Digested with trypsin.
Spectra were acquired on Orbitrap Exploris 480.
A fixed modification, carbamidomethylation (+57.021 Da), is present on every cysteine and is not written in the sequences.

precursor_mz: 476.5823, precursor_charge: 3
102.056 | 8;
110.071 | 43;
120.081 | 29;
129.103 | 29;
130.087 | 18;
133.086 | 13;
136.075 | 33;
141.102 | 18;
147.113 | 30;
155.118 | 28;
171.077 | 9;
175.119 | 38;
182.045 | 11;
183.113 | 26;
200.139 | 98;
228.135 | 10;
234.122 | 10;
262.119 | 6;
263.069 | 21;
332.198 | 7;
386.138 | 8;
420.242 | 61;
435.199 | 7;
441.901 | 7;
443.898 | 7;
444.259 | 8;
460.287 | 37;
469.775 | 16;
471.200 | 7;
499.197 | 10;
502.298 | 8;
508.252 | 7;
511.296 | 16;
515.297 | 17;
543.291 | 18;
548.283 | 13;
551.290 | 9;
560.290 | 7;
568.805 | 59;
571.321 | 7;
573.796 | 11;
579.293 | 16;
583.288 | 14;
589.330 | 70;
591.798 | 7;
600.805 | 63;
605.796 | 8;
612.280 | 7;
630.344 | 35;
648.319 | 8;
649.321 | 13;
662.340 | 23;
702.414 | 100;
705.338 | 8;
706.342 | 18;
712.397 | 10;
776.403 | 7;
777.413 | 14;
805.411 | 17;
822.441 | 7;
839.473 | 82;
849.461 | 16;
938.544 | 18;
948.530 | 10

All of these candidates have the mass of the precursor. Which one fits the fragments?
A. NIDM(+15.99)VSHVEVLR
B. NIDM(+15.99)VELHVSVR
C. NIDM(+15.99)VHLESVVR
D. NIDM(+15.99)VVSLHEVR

Choice C (NIDM(+15.99)VHLESVVR). Matched b and y ions stand at 8 for A, 9 for B, 11 for C and 8 for D.

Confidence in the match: near certain, 99%
Peak assignments: 702.41 [y6]; 200.14 [a2]; 839.47 [y7]; 589.33 [y5]; 600.81 [y10^2]; 420.24 [y7^2]; 568.81 [y10-CH4SO^2]; 110.07 [immonium H]; 175.12 [y1]; 460.29 [y4]; 263.07 [DM(+15.99) internal]; 543.29 [y9^2]; 938.54 [y8]; 469.78 [y8^2]; 511.30 [y9-CH4SO^2]; 499.20 [DM(+15.99)VH internal]; 228.14 [b2]; 102.06 [immonium E]; 591.80 [y10-H2O^2]; 822.44 [y7-NH3]; 571.32 [y5-H2O]